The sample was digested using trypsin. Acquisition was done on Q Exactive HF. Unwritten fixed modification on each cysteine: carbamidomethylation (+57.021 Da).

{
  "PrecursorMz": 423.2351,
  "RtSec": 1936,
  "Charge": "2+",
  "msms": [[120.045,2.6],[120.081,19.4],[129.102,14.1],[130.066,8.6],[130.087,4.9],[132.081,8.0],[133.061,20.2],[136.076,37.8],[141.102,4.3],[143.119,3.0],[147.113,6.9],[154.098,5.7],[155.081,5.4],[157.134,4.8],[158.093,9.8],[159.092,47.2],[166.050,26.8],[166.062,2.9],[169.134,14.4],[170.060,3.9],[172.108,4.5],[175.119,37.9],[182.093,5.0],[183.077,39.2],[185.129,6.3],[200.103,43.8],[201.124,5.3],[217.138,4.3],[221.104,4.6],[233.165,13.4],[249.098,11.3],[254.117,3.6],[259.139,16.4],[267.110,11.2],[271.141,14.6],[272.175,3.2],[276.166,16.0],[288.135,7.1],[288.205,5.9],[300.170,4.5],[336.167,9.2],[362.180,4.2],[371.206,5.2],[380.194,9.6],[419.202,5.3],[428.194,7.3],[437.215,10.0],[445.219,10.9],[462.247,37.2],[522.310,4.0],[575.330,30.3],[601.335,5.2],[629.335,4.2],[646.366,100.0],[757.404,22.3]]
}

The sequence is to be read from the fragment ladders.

Charge 2+ and m/z 423.2351 put the neutral mass of the precursor at 844.456 Da.

y ladder (C-terminus first), start = water + proton (19.018):
y1 175.119: +156.101 = R
y2 276.166: +101.047 = T
y3 462.247: +186.081 = W
y4 575.330: +113.083 = L/I
y5 646.366: +71.036 = A
Delta mass, final y ion to intact peptide (MH+): 199.10 = a gap, perhaps A + Q

b fragments, read from the N-terminus, starting with one proton (1.007):
b2 200.103: +199.096 = a gap, perhaps A + Q
b3 271.141: +71.038 = A

Together the steps give [gap 199.096]ALWTR, with each open stretch written as its mass. Any L could be I.

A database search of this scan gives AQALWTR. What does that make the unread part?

AQ accounts for the 199.096 gap (calc. 199.096).
The whole peptide comes to 844.456 Da, against 844.456 measured.

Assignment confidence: 0.99
Marked peaks: 646.366 -> y5 | 159.092 -> imm. W | 200.103 -> b2 | 183.077 -> b2-17 | 175.119 -> y1 | 462.247 -> y3 | 575.330 -> y4 | 757.404 -> y6-17 | 259.139 -> y2-17 | 276.166 -> y2 | 271.141 -> b3 | 445.219 -> y3-17 | 158.093 -> y1-17 | 288.135 -> int(WT) | 185.129 -> int(AL) | 371.206 -> int(ALW) | 182.093 -> b2-18 | 157.134 -> int(AL-28) | 300.170 -> int(LW) | 172.108 -> a2 | 629.335 -> y5-17 | 254.117 -> b3-17 | 272.175 -> int(LW-28)